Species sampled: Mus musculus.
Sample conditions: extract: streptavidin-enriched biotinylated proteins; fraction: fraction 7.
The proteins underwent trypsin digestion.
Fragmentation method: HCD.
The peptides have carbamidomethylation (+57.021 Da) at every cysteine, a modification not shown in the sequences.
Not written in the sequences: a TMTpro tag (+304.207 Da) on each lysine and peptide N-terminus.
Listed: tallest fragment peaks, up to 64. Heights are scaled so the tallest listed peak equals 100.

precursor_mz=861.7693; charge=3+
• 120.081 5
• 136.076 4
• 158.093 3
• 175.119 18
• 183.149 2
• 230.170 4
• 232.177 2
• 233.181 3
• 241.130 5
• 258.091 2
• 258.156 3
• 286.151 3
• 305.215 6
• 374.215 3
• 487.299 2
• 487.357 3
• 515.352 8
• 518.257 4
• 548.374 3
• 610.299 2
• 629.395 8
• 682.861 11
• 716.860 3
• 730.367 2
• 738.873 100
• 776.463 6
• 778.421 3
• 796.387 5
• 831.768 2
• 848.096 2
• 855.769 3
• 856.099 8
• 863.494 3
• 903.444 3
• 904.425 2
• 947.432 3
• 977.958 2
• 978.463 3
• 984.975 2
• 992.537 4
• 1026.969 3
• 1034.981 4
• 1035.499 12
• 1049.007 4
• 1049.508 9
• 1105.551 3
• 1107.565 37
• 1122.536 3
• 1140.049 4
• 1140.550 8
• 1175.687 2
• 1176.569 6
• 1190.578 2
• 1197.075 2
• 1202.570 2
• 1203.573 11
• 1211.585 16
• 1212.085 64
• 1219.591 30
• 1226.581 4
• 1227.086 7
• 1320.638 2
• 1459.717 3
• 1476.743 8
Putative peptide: PINFSEDTRPSPCYQLAQR [0.99]
Modified residues: only the fixed ones; Formula: C106[13C]7H176N30[15N]2O35S; Precursor mass error: -0.4 ppm; Share of listed intensity explained: 68%; Bonds covered: 14 of 18; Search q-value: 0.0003; Protein match: Large ribosomal subunit protein mL38 (Mrpl38, Q8K2M0); Location: 278-296; Neutral mass: 2582.286 Da; Order taken from the database: P1-I2, T8-R9, P12-C13, A17-Q18
Peak labels: 175.12 (y1 +R), 374.22 (y3 +AQ), 487.30 (y4 +L), 778.42 (y6 +YQ), 1035.50 (y8 +PC), 518.26 (y8^2), 1122.54 (y9 +S), 1219.59 (y10 +P), 610.30 (y10^2), 1476.74 (y12 +TR), 738.87 (y12^2), 796.39 (y13^2 +D), 904.43 (y15^2 +SE), 977.96 (y16^2 +F), 1034.98 (y17^2 +N), 515.35 (b2 +PI), 629.40 (b3 +N), 776.46 (b4 +F), 863.49 (b5 +S), 992.54 (b6 +E), 1107.57 (b7 +D), 682.86 (b9^2 +TR), 903.44 (b13^2), 984.98 (b14^2 +Y), 1049.01 (b15^2 +Q), 1105.55 (b16^2 +L), 158.09 (y1-NH3), 286.15 (y2-NH3), 1202.57 (y10-NH3), 1459.72 (y12-NH3), 730.37 (y12-NH3^2), 487.36 (a2), 855.77 (precursor-H2O^3), 856.10 (precursor-NH3^3), 258.09 (PC internal), 258.16 (TR internal), 120.08 (imm(F)), 136.08 (imm(Y)), 305.22 (tag ion), 978.46 (y16^2 13C), 1049.51 (b15^2 13C)